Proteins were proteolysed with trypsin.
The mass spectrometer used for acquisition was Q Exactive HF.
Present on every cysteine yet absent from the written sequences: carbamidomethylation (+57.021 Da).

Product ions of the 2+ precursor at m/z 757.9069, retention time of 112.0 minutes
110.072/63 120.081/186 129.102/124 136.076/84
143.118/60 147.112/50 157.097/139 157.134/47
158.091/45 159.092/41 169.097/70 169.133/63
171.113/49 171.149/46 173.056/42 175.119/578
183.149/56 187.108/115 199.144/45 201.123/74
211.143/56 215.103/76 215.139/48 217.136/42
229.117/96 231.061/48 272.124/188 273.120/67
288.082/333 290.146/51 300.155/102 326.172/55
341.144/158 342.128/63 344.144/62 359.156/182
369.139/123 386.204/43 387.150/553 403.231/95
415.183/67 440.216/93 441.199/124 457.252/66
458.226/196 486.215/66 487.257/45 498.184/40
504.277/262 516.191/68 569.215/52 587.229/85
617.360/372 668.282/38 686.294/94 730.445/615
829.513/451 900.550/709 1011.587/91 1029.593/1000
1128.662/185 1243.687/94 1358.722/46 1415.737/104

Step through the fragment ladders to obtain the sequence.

For the precursor at m/z 757.9069 in charge state 2+, the neutral mass is 1513.799 Da.

y ladder, read from the C-terminal end, beginning with water plus a proton (19.018):
y1 175.119: +156.101 = R
y2 290.146: +115.027 = D
y3 403.231: +113.085 = L/I
y4 504.277: +101.046 = T
y5 617.360: +113.083 = L/I
y6 730.445: +113.085 = L/I
y7 829.513: +99.068 = V
y8 900.550: +71.037 = A
y9 1029.593: +129.043 = E
y10 1128.662: +99.069 = V
y11 1243.687: +115.025 = D
y12 1358.722: +115.035 = D
y13 1415.737: +57.015 = G
Subtract the last y ion from the whole peptide (MH+): 99.07 = V

b ions read from the N-terminal end; the starting point is a proton (1.007):
b(n) 157.097: +156.090 = a gap that may be R, or G + V (this step gives no order)
b(n) 272.124: +115.027 = D
b(n) 387.150: +115.026 = D
b(n) 486.215: +99.065 = V
b(n) 686.294: +200.079 = a gap that may be A + E (this step gives no order)

Record: peptide VGDDVEAVILTLDR, matched; mass 1513.799 Da, calculated. The ladders do not distinguish L from I.

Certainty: 99%
Fragment ions: 175.119: y1; 290.146: y2; 403.231: y3; 504.277: y4; 617.360: y5; 730.445: y6; 829.513: y7; 900.550: y8; 1029.593: y9; 1128.662: y10; 1243.687: y11; 1358.722: y12; 1415.737: y13; 157.097: b2; 272.124: b3; 387.150: b4; 486.215: b5; 686.294: b7; 158.091: y1-17; 273.120: y2-17; 386.204: y3-17; 1011.587: y9-18; 369.139: b4-18; 668.282: b7-18; 129.102: a2; 359.156: a4; 458.226: a5; 143.118: internal AV-28; 171.113: internal AV; 173.056: internal GD; 187.108: internal DV-28; 201.123: internal VE-28; 215.103: internal DV; 215.139: internal LT; 229.117: internal VE; 231.061: internal DD; 288.082: internal GDD; 300.155: internal VEA; 344.144: internal DVE; 415.183: internal DVEA